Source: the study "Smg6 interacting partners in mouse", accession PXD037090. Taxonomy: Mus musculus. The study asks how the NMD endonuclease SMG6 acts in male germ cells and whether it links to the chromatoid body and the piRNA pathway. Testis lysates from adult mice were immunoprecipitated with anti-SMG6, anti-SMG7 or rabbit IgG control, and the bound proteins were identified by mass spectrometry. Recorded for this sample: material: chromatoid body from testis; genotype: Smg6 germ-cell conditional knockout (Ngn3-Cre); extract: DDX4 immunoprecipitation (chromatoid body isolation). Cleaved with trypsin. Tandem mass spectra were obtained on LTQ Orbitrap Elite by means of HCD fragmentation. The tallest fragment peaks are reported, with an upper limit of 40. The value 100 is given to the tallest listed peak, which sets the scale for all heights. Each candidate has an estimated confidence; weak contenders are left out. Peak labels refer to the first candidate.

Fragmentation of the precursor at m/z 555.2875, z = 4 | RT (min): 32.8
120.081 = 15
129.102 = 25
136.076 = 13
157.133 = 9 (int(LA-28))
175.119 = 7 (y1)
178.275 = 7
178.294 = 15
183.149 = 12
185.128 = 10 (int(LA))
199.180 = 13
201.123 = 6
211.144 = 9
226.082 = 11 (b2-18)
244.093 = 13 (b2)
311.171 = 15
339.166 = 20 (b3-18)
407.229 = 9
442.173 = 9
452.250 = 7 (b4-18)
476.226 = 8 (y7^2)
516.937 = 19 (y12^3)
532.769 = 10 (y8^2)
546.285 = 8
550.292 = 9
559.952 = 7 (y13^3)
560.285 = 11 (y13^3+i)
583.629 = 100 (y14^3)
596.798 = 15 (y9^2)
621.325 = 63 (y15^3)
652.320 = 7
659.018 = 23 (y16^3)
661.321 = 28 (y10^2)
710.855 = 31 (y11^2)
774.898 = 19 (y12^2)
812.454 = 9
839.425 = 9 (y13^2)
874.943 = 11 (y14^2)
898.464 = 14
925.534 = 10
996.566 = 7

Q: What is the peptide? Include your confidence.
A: ENLLAEKVEQLMEWSSRR
Certainty: secure, 99%

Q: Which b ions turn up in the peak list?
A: b2.

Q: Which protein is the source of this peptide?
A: Dolichyl-diphosphooligosaccharide--protein glycosyltransferase subunit TUSC3 (Tusc3, Q8BTV1), residues 46 to 63.

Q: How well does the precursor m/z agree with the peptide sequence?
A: The calculated m/z comes out at 555.2876, for an error of -0.1 ppm.

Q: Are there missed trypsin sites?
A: 2 altogether: after K7 and R17.